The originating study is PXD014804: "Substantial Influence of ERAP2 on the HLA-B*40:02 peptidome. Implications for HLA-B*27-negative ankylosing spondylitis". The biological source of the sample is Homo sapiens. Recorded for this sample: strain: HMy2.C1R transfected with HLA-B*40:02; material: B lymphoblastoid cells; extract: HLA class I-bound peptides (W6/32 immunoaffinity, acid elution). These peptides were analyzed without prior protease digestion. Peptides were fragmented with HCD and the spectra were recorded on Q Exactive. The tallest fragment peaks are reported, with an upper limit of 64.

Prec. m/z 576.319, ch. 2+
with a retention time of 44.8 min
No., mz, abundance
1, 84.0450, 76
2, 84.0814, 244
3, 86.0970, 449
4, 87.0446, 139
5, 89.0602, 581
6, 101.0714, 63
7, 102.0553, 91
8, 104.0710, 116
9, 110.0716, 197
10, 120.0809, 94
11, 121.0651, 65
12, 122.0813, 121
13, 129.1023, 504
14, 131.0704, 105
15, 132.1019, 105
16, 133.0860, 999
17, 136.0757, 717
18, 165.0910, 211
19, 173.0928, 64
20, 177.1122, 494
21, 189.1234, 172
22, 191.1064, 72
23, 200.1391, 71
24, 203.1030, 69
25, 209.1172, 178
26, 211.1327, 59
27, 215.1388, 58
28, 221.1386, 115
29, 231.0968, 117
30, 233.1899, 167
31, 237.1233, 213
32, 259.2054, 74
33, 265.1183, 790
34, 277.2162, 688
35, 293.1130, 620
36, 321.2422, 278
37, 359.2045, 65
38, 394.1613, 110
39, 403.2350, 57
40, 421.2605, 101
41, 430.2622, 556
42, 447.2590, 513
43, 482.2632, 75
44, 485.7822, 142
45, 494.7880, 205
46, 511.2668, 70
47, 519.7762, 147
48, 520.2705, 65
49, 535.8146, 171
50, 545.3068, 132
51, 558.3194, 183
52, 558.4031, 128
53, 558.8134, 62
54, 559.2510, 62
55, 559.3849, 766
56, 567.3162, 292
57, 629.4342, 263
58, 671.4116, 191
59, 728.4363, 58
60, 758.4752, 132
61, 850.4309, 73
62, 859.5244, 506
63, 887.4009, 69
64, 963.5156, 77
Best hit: YETEAKKIGL (0.99)
Molecular formula: C52H86N12O17
Theoretical neutral mass: 1150.6234 Da
Intensity explained: 41%
Protein: RNA-binding protein 25 (RBM25, P49756)
Observed mass: 1150.623 Da
Order not fixed by the main ion series: none
Peaks accounted for: 84.0450 = immonium E-H2O | 84.0814 = immonium K-NH3 | 86.0970 = immonium L/I | 102.0553 = immonium E | 132.1019 = y1 | 136.0757 = immonium Y | 189.1234 = y2 | 265.1183 = a2 | 293.1130 = b2 | 394.1613 = b3 | 421.2605 = y8-H2O²⁺ | 430.2622 = y8²⁺ | 482.2632 = b8²⁺ | 485.7822 = y9-H2O²⁺ | 494.7880 = y9²⁺ | 558.4031 = y5 | 567.3162 = precursor-H2O²⁺ | 629.4342 = y6 | 758.4752 = y7 | 850.4309 = b7 | 859.5244 = y8 | 963.5156 = b8